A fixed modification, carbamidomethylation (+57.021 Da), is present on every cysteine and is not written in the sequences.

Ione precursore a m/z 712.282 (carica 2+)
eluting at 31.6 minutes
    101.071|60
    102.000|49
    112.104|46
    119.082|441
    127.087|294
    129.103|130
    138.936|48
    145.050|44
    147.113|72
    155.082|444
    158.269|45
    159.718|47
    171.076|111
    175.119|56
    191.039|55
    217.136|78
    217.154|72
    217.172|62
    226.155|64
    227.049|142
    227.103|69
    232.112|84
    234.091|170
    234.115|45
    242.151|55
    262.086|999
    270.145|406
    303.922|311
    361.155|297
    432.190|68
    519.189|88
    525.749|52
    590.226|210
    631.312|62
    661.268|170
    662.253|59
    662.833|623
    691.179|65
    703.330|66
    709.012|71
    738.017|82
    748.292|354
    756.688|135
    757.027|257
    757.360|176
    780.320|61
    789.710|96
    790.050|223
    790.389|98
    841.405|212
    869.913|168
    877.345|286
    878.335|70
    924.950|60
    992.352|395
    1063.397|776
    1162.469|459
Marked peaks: {"147.11": "y1", "519.19": "y4", "590.23": "y5", "661.27": "y6", "748.29": "y7", "877.35": "y8", "992.35": "y9", "1063.40": "y10", "1162.47": "y11", "262.09": "b2", "361.16": "b3", "432.19": "b4", "129.10": "y1-18", "234.09": "a2"}
Leading candidate: TCVADESAAN[Ammonia-loss]CDK [0.70]

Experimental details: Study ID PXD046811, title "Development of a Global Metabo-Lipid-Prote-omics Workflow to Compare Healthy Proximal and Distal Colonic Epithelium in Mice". Sample origin: Mus musculus. Conditions of this sample: genotype: wild type; health: healthy. Cleaved with trypsin. The measurements used Q Exactive HF-X as the mass spectrometer and HCD for fragmentation.